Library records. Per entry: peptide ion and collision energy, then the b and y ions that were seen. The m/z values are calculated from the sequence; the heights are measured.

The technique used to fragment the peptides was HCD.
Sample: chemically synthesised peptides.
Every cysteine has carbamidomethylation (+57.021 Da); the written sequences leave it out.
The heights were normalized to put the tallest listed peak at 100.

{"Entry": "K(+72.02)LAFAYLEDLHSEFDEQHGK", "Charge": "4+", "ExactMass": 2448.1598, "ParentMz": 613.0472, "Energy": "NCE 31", "mz": [147.113,204.134,266.660,299.651,314.207,341.193,357.164,383.710,385.245,405.179,440.252,469.252,481.216,495.220,524.230,532.313,538.736,598.294,603.350,607.265,663.807,687.359,688.981,713.321,721.321,766.413,785.842,842.384,860.390,868.930,923.916,959.434,989.432,1076.464,1213.523,1326.607,1441.634], "intensity": [22,51,1,4,47,57,8,3,71,10,4,10,7,15,6,24,14,56,63,54,23,1,6,25,61,38,86,100,26,8,40,20,8,58,23,3,2], "assignment": ["y1","y2","b4(2+)","y5(2+)","b2","y3","y6(2+)","b6(2+)","b3","y10(3+)","b7(2+)","y4","y12(3+)","y8(2+)","y13(3+)","b4","y9(2+)","y5","b5","y10(2+)","y11(2+)","b11(2+)","y17(3+)","y6","y12(2+)","b6","y13(2+)","y14(2+)","y7","b14(2+)","y15(2+)","y16(2+)","y8","y9","y10","y11","y12"]}

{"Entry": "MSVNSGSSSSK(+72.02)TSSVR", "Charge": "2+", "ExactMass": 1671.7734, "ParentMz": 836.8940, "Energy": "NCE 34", "mz": [175.119,219.080,274.187,318.148,361.219,432.191,448.251,462.243,519.223,549.299,749.415,836.447,837.341,923.479,1010.511,1097.543,1154.565,1241.597,1312.568,1355.640,1454.708], "intensity": [57,32,7,6,13,7,23,11,5,36,18,41,9,49,72,41,100,89,8,73,8], "assignment": ["y1","b2","y2","b3","y3","b4","y4","y8(2+)","b5","y5","y6","y7","b9","y8","y9","y10","y11","y12","b13","y13","y14"]}

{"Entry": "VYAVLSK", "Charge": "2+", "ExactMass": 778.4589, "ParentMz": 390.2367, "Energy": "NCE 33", "mz": [147.113,234.145,263.139,334.176,347.229,446.297,517.334,680.398], "intensity": [29,100,14,40,68,23,55,26], "assignment": ["y1","y2","b2","b3","y3","y4","y5","y6"]}

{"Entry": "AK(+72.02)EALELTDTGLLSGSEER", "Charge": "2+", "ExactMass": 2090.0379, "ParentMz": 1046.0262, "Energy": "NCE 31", "mz": [175.119,272.160,304.162,401.203,433.204,472.240,520.236,577.258,585.324,664.290,714.367,777.374,827.451,890.458,928.499,947.479,1010.508,1043.526,1048.527,1144.573,1163.554,1201.595,1264.602,1314.679,1377.686,1506.728,1514.795,1571.816,1619.812,1690.849,1787.891,1819.892], "intensity": [18,90,15,87,6,66,7,35,40,60,50,49,16,16,10,37,3,7,38,6,44,4,100,2,62,50,1,1,22,21,1,10], "assignment": ["y1","b2","y2","b3","y3","b4","y4","y5","b5","y6","b6","y7","b7","y8","b8","y9","y18(2+)","b9","y10","b10","y11","b11","y12","b12","y13","y14","b14","b15","y15","y16","b17","y17"]}

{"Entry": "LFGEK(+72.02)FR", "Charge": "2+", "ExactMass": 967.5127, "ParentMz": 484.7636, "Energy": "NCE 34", "mz": [175.119,261.160,318.181,322.187,354.687,428.222,522.303,651.346,708.367,855.436], "intensity": [11,4,1,4,1,2,12,7,100,36], "assignment": ["y1","b2","b3","y2","y5(2+)","y6(2+)","y3","y4","y5","y6"]}

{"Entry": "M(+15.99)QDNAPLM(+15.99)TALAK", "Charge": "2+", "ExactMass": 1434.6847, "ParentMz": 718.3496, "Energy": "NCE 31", "mz": [147.113,218.150,276.101,331.234,391.128,402.271,430.749,466.268,503.319,505.171,576.208,580.803,644.832,650.354,763.438,786.345,860.491,931.528,1045.571,1160.598], "intensity": [100,32,27,20,23,12,15,5,9,26,25,4,1,21,4,3,80,12,12,15], "assignment": ["y1","y2","b2","y3","b3","y4","y8(2+)","y9(2+)","y5","b4","b5","y11(2+)","y12(2+)","y6","y7","b7","y8","y9","y10","y11"]}

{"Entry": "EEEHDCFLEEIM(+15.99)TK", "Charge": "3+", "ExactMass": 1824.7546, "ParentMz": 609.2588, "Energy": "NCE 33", "mz": [147.113,248.160,254.644,259.092,263.101,395.196,440.228,508.280,525.194,530.706,637.323,640.221,719.821,766.365,879.449,1026.518], "intensity": [10,26,1,11,1,44,1,42,5,2,51,12,2,100,23,2], "assignment": ["y1","y2","y4(2+)","b2","b4(2+)","y3","y7(2+)","y4","b4","b8(2+)","y5","b5","y11(2+)","y6","y7","y8"]}

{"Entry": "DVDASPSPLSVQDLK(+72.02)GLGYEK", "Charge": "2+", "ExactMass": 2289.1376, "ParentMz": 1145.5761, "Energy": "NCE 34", "mz": [147.113,215.103,276.155,330.130,401.167,488.199,496.240,609.324,666.346,866.462,979.546,1222.631,1408.732,1618.869,1802.953], "intensity": [69,69,45,59,49,89,46,36,100,52,45,70,62,42,60], "assignment": ["y1","b2","y2","b3","b4","b5","y4","y5","y6","y7","y8","y10","y12","y14","y16"]}

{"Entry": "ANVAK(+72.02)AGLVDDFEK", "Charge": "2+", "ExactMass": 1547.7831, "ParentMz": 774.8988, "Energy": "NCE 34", "mz": [147.113,186.087,276.155,285.156,356.193,399.229,423.224,538.251,556.309,597.306,627.346,653.278,684.367,752.346,865.430,922.452,993.489,1193.605,1264.642,1363.710], "intensity": [10,100,8,65,18,1,24,25,11,1,3,35,1,25,12,75,89,40,38,6], "assignment": ["y1","b2","y2","b3","b4","b8(2+)","y3","y4","b5","y10(2+)","b6","y5","b7","y6","y7","y8","y9","y10","y11","y12"]}

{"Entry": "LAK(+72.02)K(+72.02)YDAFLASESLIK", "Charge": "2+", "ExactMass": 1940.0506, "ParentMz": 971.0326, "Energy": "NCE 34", "mz": [147.113,185.128,260.197,373.281,385.245,460.313,541.282,585.361,589.356,676.388,747.425,748.424,860.509,863.451,934.488,1007.577,1078.614,1081.556,1193.641,1194.641,1356.705,1556.821], "intensity": [12,9,15,7,100,24,3,10,11,31,30,9,31,3,5,26,25,7,44,21,71,33], "assignment": ["y1","b2","y2","y3","b3","y4","b8(2+)","b4","y5","y6","y7","b5","y8","b6","b7","y9","y10","b8","y11","b9","y12","y13"]}

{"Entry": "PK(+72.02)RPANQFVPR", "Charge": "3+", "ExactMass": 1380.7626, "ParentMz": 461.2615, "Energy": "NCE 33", "mz": [136.589,175.119,186.124,227.642,272.172,276.169,298.176,311.687,368.709,371.240,432.738,454.277,464.754,506.272,518.309,542.804,555.806,622.367,642.862,646.367,736.410,760.410,831.447,864.469,928.500,1011.537], "intensity": [1,18,1,7,47,2,5,14,19,33,27,12,3,7,51,26,2,7,100,17,22,7,2,9,14,4], "assignment": ["y2(2+)","y1","y3(2+)","b3(2+)","y2","b4(2+)","b2","b5(2+)","b6(2+)","y3","b7(2+)","b3","y8(2+)","b8(2+)","y4","y9(2+)","b9(2+)","b5","y10(2+)","y5","b6","y6","y7","b7","y8","b8"]}

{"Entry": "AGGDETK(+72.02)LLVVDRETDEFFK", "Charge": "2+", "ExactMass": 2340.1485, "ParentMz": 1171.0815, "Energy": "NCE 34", "mz": [147.113,294.181,301.114,441.250,570.292,731.321,844.405,1071.510,1285.606,1384.674,1497.758,1610.842,1771.871], "intensity": [88,100,27,37,54,31,45,61,67,90,95,51,33], "assignment": ["y1","y2","b4","y3","y4","b7","b8","y8","y10","y11","y12","y13","b16"]}

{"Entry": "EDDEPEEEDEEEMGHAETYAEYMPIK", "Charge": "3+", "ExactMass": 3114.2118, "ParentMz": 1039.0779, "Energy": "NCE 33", "mz": [147.113,245.077,260.197,357.250,360.104,488.290,489.146,651.353,851.433,1071.953,1115.544,1136.475,1200.996,1244.587,1265.517,1314.044,1452.683,1509.704,1640.745], "intensity": [30,57,10,100,27,23,8,12,7,7,15,8,10,16,8,23,7,15,9], "assignment": ["y1","b2","y2","y3","b3","y4","b4","y5","y7","y18(2+)","y9","y19(2+)","y20(2+)","y10","y21(2+)","y22(2+)","y12","y13","y14"]}